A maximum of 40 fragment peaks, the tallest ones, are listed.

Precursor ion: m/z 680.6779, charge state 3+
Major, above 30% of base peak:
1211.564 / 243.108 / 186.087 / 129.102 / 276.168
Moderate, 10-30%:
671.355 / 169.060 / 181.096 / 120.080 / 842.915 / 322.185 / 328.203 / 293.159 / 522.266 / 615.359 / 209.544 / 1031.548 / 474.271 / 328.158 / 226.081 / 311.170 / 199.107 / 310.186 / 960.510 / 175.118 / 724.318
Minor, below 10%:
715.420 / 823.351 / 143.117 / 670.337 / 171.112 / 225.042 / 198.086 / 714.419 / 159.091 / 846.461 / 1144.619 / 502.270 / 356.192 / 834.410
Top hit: GQGIPTFKPYNLSDAEFR
Assignment confidence: 99%
Could also be: nothing close
PTMs: none
Theoretical neutral mass: 2039.0112 Da
Mass error: +0.3 ppm
Bond coverage: 9 of 17
Observed mass: 2039.012 Da
Stretches of unproven order: G1-Q2, P5-F7, P9-L12, S13-D14, A15-E16
Identified fragments: 175.118 (y1), 322.185 (y2), 522.266 (y4), 724.318 (y6), 1211.564 (y10), 670.337 (y11++), 842.915 (y14++), 186.087 (b2), 243.108 (b3), 356.192 (b4), 834.410 (y14-NH3++), 169.060 (b2-NH3), 226.081 (b3-NH3), 143.117 (internal GI-CO), 171.112 (internal GI), 181.096 (internal PT-H2O), 199.107 (internal PT), 276.168 (internal FK), 474.271 (internal PTFK), 120.080 (immonium F)

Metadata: Cleavage enzyme: trypsin. Instrument = Q Exactive HF.